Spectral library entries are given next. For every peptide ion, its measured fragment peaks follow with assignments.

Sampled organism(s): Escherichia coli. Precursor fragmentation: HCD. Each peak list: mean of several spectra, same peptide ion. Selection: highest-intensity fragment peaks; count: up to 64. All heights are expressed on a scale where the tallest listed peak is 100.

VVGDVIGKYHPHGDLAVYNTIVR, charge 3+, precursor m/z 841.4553
175.1202 15 [y1] | 183.1505 5 | 185.1662 9 | 186.1246 5 [internal GK] |
199.1457 40 [b2] | 207.1251 5 | 244.1308 10 | 244.1669 11 |
256.1669 7 [b3] | 301.1312 5 [internal YH] | 343.2001 13 [a4] | 371.1953 54 [b4] |
428.2162 10 | 442.2710 13 [a5] | 456.2840 5 | 470.2640 16 [b5] |
484.2794 13 | 486.2487 15 [internal GKYH] | 599.3313 12 | 602.3663 6 [y5] |
637.8570 6 | 679.3684 14 [y12(2+)] | 684.3606 21 | 718.0629 6 |
718.8891 11 [y13-18(2+)] | 727.8959 33 [y13(2+)] | 733.3903 6 | 737.8803 8 [b14(2+)] |
756.4032 6 [y20(3+)] | 757.0749 7 | 765.4306 22 [y6] | 775.4156 30 [y21(3+)] |
787.4197 9 [y14-18(2+)] | 796.4273 8 [y14(2+)] | 808.4397 21 [y22(3+)] | 823.4203 5 |
824.4221 9 | 829.9403 6 [b16(2+)] | 830.4434 7 [b16(2+) iso1] | 833.4536 7 |
864.4989 17 [y7] | 870.4542 20 | 877.9588 13 [y15(2+)] | 931.5271 6 [b9] |
935.5361 23 [y8] | 942.0056 10 [y16(2+)] | 969.5104 7 | 970.5174 87 [y17(2+)] |
977.5037 8 | 1027.0597 64 [y18(2+)] | 1040.5833 8 [a10] | 1048.6232 24 [y9] |
1068.5909 25 [b10] | 1076.5892 29 [y19(2+)] | 1134.1105 9 [y20(2+)] | 1154.1158 8 [y21-17(2+)] |
1162.6276 100 [y21(2+)] | 1164.0981 25 | 1212.1519 8 [y22(2+)] | 1220.6731 42 [y11] |
1280.6594 7 | 1357.7313 12 [y12] | 1454.7858 67 [y13] | 1591.8414 10 [y14]
Reliability: secure, 99%

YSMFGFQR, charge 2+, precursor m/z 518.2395
72.0816 16 | 74.0609 5 | 84.0452 5 [imm. Q-17] | 84.0816 7 |
86.0972 50 | 91.0545 3 | 101.0716 5 [imm. Q] | 102.0556 4 |
104.0534 42 [imm. M] | 110.0718 7 | 115.0869 3 | 116.0710 13 |
119.0495 4 | 120.0812 24 [imm. F] | 129.1026 13 | 130.0865 3 |
136.0760 100 [imm. Y] | 143.0818 3 | 143.1181 2 | 147.1131 5 |
149.0452 3 | 157.1339 5 | 158.0927 3 [y1-17] | 167.0554 5 |
169.1339 3 | 173.0927 2 | 175.1194 17 [y1] | 178.0866 10 |
183.1496 4 | 185.1286 6 | 185.1649 3 | 187.1085 10 |
187.1444 3 | 191.0850 4 [internal SM-28] | 197.1287 3 | 199.1807 4 |
201.1240 3 | 211.1443 4 | 215.1391 4 | 217.1360 3 |
219.0797 3 [internal SM] | 223.1082 33 [a2] | 223.1546 4 | 226.1184 3 |
229.1549 8 | 233.0927 8 [b2-18] | 244.1301 5 | 251.0994 14 |
251.1238 5 | 251.1504 5 | 263.1394 3 | 286.1517 6 [y2-17] |
299.0622 16 | 344.9772 3 | 359.0297 3 | 364.1324 6 [b3-18] |
415.0375 3 | 450.2463 4 [y3] | 507.2685 33 [y4] | 637.3094 3 [y5-17] |
654.3367 38 [y5] | 737.3627 5 | 785.3775 29 [y6] | 872.4095 23 [y7]
Reliability: secure, 99%